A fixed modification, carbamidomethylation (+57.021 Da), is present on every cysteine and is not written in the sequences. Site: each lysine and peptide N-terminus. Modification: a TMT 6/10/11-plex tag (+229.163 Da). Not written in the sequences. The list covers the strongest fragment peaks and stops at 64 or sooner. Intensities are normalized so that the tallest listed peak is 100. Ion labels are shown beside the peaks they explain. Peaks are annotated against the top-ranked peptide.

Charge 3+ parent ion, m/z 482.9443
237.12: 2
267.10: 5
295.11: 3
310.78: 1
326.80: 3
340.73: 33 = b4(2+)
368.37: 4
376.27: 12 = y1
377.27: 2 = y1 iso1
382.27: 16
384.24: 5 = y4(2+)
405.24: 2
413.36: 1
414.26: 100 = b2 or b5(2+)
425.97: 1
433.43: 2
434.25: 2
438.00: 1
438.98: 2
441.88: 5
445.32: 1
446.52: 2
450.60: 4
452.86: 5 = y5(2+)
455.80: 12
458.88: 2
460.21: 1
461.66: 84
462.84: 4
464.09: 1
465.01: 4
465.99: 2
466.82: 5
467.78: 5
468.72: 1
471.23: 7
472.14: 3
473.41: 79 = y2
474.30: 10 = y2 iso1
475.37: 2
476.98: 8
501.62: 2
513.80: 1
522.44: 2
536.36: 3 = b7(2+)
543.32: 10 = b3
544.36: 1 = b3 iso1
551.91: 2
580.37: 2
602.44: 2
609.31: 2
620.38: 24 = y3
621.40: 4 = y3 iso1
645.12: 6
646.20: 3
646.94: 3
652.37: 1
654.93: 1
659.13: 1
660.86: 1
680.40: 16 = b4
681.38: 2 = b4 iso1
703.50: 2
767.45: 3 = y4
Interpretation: LAEHM(ox)FPK
Posterior probability: 99%
Alternative assignments: none
Modifications: oxidation on M5 | Calculated mass: 1445.8107 Da | Precursor error: +0.3 ppm | Intensity explained: 57% | Bonds covered: 5 of 7 | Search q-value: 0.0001 | From protein: Armadillo repeat-containing X-linked protein 3 (ARMCX3, Q9UH62) | Precursor neutral mass: 1445.811 Da

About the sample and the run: The sample was obtained from Homo sapiens. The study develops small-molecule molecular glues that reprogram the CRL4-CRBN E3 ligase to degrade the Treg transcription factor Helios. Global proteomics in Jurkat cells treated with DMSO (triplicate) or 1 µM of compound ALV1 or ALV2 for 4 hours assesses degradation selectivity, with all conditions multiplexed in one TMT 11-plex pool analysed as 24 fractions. Sample details: run type: fraction series; strain: Jurkat; material: cells; health: T-cell acute lymphoblastic leukemia cell line; time: 4 hours; tmt channels: vehicle (DMSO) x3, ALV1 1 µM, ALV2 1 µM; fraction: 6. Peptides were produced with trypsin as the protease. Peptides were fragmented with CID and the spectra were recorded on Orbitrap Fusion Lumos. Fragment m/z values are accurate only to about 0.5.